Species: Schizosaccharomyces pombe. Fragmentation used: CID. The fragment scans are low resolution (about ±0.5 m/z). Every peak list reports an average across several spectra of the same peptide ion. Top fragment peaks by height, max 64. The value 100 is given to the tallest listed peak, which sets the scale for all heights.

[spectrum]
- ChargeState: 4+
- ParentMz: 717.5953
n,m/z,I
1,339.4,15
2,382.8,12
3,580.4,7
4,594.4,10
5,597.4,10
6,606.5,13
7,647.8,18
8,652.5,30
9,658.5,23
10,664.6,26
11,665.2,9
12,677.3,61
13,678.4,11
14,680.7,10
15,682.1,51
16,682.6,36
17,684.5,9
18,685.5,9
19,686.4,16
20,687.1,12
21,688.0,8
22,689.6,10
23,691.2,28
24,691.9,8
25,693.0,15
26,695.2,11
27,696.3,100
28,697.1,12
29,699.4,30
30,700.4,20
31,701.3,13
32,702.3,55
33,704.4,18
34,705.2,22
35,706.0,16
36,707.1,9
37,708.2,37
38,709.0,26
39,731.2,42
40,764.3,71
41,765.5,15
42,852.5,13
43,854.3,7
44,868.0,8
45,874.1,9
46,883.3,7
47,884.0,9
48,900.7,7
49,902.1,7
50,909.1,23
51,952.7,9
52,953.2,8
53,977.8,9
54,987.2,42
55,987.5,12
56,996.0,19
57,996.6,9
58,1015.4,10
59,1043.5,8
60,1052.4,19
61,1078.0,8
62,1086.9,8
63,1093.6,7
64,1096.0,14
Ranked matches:
- TEGGIIHTHNDHIDYISSISPFEER	probable, 90%
Modified residues: none | Calculated mass: 2866.3522 Da | Intensity explained: 42% | Bond coverage: 8 of 24 | Taxon: Schizosaccharomyces pombe
Peaks accounted for: y6++ (382.8) | y4 (580.4) | b16+++ (606.5) | b18+++ or y11++ (664.6) | y5 (677.3) | y5 isotope (678.4) | y17+++ (687.1) | b19+++ (702.3) | b13-H2O++ (704.4) | b7 (708.2) | b20+++ (731.2) | y6 (764.3) | b15++ (852.5) | b16++ (909.1) | b17++ or y16-H2O++ (952.7) | b18-H2O++ (987.2) | b18++ (996.0) | b10-NH3 or b19-H2O++ (1043.5) | b19++ (1052.4) | b20++ (1096.0)